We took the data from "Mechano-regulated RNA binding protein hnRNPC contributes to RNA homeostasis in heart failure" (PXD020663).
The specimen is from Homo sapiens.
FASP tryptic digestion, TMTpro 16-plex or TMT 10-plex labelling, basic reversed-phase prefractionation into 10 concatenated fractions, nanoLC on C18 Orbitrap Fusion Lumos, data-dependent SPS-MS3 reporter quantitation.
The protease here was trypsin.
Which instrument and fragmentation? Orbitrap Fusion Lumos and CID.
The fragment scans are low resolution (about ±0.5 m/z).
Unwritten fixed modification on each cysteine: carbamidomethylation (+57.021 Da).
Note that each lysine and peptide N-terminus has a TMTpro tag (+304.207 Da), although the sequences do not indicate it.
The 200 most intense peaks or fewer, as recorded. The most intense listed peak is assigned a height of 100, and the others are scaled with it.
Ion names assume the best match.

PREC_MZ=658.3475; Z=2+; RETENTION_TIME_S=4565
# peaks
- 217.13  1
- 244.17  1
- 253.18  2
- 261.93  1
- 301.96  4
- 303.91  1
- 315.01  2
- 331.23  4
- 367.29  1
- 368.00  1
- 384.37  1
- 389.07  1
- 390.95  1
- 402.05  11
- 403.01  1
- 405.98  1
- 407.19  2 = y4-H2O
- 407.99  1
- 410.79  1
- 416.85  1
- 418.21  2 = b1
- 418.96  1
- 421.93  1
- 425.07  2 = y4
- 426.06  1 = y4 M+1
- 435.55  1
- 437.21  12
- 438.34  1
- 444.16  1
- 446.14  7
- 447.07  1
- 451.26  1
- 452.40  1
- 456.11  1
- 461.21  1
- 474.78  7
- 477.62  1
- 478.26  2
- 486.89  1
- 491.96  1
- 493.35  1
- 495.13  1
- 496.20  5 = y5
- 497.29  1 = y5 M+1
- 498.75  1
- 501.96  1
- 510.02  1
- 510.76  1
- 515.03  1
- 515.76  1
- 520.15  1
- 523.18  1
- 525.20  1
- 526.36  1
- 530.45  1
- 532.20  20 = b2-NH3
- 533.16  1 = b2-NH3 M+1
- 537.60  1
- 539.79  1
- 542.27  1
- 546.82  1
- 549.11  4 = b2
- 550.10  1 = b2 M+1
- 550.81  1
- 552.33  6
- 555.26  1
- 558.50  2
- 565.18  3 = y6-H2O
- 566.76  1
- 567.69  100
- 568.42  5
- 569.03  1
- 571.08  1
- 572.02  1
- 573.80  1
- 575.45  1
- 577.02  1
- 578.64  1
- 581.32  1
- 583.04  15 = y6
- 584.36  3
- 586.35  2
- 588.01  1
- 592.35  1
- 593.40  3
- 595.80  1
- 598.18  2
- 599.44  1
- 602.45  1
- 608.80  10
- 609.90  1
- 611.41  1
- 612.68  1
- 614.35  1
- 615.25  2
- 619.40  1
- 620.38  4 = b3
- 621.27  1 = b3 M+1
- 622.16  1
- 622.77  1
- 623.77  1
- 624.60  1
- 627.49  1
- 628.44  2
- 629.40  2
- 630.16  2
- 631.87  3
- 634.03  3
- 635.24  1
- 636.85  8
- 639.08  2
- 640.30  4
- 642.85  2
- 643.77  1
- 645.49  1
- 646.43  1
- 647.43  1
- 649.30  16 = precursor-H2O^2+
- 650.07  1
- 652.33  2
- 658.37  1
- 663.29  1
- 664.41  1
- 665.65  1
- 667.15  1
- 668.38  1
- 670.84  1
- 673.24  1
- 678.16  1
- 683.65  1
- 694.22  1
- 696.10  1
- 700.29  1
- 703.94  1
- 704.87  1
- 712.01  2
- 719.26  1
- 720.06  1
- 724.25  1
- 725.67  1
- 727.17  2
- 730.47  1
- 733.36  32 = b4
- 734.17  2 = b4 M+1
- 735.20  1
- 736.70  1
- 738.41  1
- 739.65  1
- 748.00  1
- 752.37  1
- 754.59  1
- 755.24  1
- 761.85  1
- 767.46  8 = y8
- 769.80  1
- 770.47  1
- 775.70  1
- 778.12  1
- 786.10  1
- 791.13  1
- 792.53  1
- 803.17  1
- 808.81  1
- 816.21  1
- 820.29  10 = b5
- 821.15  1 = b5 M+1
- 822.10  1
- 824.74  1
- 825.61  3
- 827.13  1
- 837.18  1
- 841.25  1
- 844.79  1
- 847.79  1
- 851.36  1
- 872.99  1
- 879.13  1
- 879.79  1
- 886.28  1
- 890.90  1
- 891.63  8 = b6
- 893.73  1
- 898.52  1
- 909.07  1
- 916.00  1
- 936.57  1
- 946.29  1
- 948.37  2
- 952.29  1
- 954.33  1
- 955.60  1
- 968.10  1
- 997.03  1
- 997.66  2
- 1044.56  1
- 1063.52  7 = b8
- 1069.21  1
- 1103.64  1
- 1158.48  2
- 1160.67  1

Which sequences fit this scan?
IMAISAGDAY
Probability: 99%
Not ruled out: none in contention

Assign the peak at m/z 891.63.
The peak at m/z 891.63 is assigned to b6, which represents the first 6 residues (IMAISA), charge 1+.